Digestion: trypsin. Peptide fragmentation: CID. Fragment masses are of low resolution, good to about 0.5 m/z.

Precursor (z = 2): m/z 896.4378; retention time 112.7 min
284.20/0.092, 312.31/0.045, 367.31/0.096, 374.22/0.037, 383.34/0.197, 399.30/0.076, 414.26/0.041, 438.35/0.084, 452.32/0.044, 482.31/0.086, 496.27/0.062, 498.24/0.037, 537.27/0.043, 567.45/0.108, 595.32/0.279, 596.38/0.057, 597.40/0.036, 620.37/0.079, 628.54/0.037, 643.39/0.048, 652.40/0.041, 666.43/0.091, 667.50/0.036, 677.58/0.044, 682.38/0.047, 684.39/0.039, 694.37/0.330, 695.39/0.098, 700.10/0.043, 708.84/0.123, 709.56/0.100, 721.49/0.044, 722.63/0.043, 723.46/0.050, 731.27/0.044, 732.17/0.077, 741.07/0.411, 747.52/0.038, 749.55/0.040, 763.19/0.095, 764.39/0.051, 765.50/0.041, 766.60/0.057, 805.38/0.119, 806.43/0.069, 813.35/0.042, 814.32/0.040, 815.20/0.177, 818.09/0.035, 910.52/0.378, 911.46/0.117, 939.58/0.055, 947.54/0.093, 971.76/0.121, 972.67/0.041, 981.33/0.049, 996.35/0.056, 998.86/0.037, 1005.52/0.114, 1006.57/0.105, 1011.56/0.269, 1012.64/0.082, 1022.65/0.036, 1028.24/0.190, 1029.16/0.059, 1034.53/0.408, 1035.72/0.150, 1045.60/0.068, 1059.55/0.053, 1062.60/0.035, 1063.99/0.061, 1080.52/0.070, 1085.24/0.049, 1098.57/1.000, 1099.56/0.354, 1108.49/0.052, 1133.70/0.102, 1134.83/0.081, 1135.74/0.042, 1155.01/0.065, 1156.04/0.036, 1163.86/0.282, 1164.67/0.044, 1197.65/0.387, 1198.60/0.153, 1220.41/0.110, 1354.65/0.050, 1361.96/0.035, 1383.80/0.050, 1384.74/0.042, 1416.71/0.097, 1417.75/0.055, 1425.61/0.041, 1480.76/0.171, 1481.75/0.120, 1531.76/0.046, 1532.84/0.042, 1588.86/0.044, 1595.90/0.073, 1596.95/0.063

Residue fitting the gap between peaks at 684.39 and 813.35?
Taking the difference yields 128.96, in agreement with glutamate (E), residue mass 129.04.

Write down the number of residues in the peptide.
It has 16 residues.

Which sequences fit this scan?
VPDPWVSTPEM[Oxidation]VAYGK (confidence 0.99)

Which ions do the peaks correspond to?
a3: 284.20
b3: 312.31
y3: 367.31
y4: 438.35
y5: 537.27
a5: 567.45
b5: 595.32
b5 isotope: 596.38
a6 or y6-H2O: 666.43
y6: 684.39
b6: 694.37
b6 isotope: 695.39
y13++: 741.07
y7: 813.35
y8: 910.52
y8 isotope: 911.46
y9: 1011.56
y9 isotope: 1012.64
y10: 1098.57
y10 isotope: 1099.56
b10: 1108.49
y11: 1197.65
y11 isotope: 1198.60
b12: 1354.65
y12: 1383.80
y12 isotope: 1384.74
b13: 1425.61
y13: 1480.76
y13 isotope: 1481.75
b14: 1588.86
y14: 1595.90
y14 isotope: 1596.95

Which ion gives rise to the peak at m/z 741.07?
m/z 741.07 is identified as y13++, representing the last 13 residues (PWVSTPEMVAYGK), charge 2+.